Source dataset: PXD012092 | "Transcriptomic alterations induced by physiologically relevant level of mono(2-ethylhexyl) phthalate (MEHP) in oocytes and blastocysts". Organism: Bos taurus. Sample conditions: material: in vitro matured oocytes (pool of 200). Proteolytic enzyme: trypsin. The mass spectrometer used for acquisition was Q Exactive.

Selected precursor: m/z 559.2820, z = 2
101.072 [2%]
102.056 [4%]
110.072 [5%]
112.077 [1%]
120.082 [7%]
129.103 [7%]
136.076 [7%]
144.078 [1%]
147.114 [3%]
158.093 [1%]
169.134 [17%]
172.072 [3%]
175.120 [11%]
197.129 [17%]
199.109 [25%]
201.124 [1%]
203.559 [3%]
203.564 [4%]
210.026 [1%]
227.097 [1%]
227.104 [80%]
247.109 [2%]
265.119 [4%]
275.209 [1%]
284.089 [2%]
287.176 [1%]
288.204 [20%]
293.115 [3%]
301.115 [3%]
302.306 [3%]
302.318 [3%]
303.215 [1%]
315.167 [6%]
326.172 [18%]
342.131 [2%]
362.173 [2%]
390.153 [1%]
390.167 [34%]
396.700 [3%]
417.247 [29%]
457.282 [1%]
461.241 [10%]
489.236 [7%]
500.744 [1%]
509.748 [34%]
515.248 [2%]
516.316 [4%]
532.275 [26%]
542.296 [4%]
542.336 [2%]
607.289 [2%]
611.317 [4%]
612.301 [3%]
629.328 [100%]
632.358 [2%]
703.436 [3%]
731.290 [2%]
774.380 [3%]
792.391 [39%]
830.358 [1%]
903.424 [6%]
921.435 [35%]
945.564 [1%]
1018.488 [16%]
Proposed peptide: VPEYPDELR - very high
Molecular formula: C50H76N12O17; Error: +3.9 ppm; Intensity explained: 88%; Bonds covered: 8 of 8; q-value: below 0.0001; From protein: Zona pellucida sperm-binding protein 4 (ZP4, Q9BH11); Position in protein: 26-34; Taxon: Bos taurus; Observed mass: 1116.549 Da
Identified fragments: immonium E = 102.056; immonium Y = 136.076; y1-NH3 = 158.093; a2 = 169.134; y1 = 175.120; b2 = 197.129; int(PE-CO) = 199.109; int(PE) = 227.104; int(EY-CO) = 265.119; y2 = 288.204; int(EY) = 293.115; y5++ = 315.167; b3 = 326.172; int(PDE) = 342.131; int(PEY) = 390.167; y6++ = 396.700; y3 = 417.247; a4 = 461.241; b4 = 489.236; y8-H2O++ = 500.744; y8++ = 509.748; y4-NH3 = 515.248; y4 = 532.275; y5-H2O = 611.317; y5-NH3 = 612.301; y5 = 629.328; int(PEYPDE) = 731.290; y6-H2O = 774.380; y6 = 792.391; b7 = 830.358; y7-H2O = 903.424; y7 = 921.435; y8 = 1018.488